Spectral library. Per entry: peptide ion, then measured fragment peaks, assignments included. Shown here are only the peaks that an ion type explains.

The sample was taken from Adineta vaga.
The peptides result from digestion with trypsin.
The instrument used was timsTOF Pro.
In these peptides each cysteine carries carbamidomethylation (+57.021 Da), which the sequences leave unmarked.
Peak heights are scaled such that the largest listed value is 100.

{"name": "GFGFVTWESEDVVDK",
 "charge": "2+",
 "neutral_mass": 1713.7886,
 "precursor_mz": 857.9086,
 "peak_list": [[262.118, 13, "b3"], [381.193, 36, "a4"], [409.189, 30, "b4"], [480.261, 26, "a5"], [508.257, 29, "b5"], [591.295, 16, "b6-18"], [609.303, 18, "b6"], [704.344, 14, "y6"], [777.372, 17, "b7-18"], [791.379, 64, "y7"], [795.380, 14, "b7"], [920.420, 83, "y8"], [1106.504, 52, "y9"], [1207.547, 100, "y10"], [1306.621, 30, "y11"]]}
Confidence in the match: secure, 99%

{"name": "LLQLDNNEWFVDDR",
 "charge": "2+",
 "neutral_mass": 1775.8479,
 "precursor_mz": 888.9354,
 "peak_list": [[355.236, 25, "b3"], [405.176, 31, "y3"], [504.242, 34, "y4"], [651.312, 68, "y5"], [837.388, 49, "y6"], [966.429, 20, "y7"], [1080.476, 36, "y8"], [1309.541, 31, "y10"], [1422.635, 23, "y11"], [1532.677, 32, "y12-18"], [1550.685, 36, "y12"], [1776.851, 100, "precursor"]]}
Confidence in the match: secure, 99%